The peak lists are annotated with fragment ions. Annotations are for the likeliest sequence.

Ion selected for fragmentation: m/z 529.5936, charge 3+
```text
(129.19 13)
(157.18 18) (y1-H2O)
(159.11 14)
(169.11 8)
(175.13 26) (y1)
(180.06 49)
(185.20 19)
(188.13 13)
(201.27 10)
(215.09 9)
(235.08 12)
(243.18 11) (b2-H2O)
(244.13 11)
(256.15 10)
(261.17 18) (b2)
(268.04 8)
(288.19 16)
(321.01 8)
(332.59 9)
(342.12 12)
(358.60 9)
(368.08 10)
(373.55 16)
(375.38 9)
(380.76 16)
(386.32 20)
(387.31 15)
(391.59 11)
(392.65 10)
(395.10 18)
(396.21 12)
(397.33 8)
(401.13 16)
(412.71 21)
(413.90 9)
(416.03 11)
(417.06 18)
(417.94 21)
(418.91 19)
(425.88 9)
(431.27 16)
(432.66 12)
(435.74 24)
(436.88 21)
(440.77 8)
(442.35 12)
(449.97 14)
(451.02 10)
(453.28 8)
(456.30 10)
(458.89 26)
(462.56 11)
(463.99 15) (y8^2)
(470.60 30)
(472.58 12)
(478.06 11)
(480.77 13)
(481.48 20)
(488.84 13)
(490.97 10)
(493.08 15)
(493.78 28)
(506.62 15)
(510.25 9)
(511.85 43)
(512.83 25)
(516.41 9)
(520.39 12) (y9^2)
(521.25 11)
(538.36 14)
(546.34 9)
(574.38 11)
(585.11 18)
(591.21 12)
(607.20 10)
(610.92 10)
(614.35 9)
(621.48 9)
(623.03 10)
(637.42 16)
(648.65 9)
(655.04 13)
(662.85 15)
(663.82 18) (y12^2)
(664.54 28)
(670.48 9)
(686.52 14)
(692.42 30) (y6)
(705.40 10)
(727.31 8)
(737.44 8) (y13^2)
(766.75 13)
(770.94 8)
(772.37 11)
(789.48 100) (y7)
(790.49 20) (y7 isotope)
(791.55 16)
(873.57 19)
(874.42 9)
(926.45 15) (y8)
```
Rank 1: LM[Oxidation]TGELHPTEGMVR (confidence 99%)
Mods: oxidation on M2; Intensity explained: 19%; Bond coverage: 7 of 13; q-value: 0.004; Species: Arabidopsis thaliana; Neutral mass: 1585.759 Da; Residues whose order the peaks leave open: T3-E5, T9-V13

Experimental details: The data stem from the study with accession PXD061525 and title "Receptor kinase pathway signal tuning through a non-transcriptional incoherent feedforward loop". Biological source: Arabidopsis thaliana. Protease used: trypsin. Data acquired on Orbitrap Fusion. Fragment m/z values are accurate only to about 0.5.